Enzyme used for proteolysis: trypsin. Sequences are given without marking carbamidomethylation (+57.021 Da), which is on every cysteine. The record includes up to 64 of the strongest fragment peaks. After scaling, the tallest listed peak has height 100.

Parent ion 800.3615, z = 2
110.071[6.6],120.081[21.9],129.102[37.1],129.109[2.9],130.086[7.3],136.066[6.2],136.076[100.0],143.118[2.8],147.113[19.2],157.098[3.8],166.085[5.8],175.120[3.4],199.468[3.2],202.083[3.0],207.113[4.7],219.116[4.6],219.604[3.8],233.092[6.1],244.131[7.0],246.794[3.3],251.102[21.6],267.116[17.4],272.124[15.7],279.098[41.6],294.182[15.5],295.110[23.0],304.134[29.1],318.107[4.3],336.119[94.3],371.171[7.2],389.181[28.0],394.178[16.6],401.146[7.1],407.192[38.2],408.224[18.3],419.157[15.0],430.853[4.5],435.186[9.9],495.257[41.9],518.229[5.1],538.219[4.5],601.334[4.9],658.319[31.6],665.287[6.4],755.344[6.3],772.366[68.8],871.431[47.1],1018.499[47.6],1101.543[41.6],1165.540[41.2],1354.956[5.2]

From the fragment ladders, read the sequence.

Taking the precursor at m/z 800.3615 with its charge of 2+, we get a neutral mass of 1598.708 Da.

In the y series, reading runs from the C-terminus and begins at water plus a proton (19.018):
y1 147.113: +128.095 = K
y2 294.182: +147.069 = F
y3 408.224: +114.042 = N
y4 495.257: +87.033 = S
y5 658.319: +163.062 = Y
y6 772.366: +114.047 = N
y7 871.431: +99.065 = V
y8 1018.499: +147.068 = F
y9 1165.540: +147.041 = M(+15.99)
Intact peptide (MH+) less the final y ion: 434.18 = unidentified residues

b series | from N-terminus | start H+ (1.007):
b2 279.098: +278.091 = a gap that may be D + Y, or F + M, or M + M(+15.99) (this step gives no order)
b3 336.119: +57.021 = G
b4 435.186: +99.067 = V

That gives [gap 278.091]GVM[+15.9949]FVNYSNFK; these steps do not settle the rest.

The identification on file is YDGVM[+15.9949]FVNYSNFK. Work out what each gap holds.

YD accounts for the 278.091 gap (calc. 278.090).
Total: 1598.708 Da calculated, 1598.708 Da from the precursor.

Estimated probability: 0.99
What each peak is:
| m/z | ion |
|---|---|
| 147.113 | y1+ |
| 294.182 | y2+ |
| 408.224 | y3+ |
| 495.257 | y4+ |
| 658.319 | y5+ |
| 772.366 | y6+ |
| 871.431 | y7+ |
| 1018.499 | y8+ |
| 1165.540 | y9+ |
| 279.098 | b2+ |
| 336.119 | b3+ |
| 435.186 | b4+ |
| 129.102 | y1-H2O+ |
| 130.086 | y1-NH3+ |
| 755.344 | y6-NH3+ |
| 1101.543 | y9-CH4SO+ |
| 318.107 | b3-H2O+ |
| 251.102 | a2+ |
| 407.192 | a4+ |
| 157.098 | internal GV |
| 202.083 | internal SN |
| 267.116 | internal M[+15.9949]F-CO |
| 272.124 | internal DGV |
| 295.110 | internal M[+15.9949]F |
| 304.134 | internal GVM[+15.9949] |
| 394.178 | internal VM[+15.9949]F |
| 419.157 | internal DGVM[+15.9949] |
| 120.081 | immonium F |
| 136.076 | immonium Y |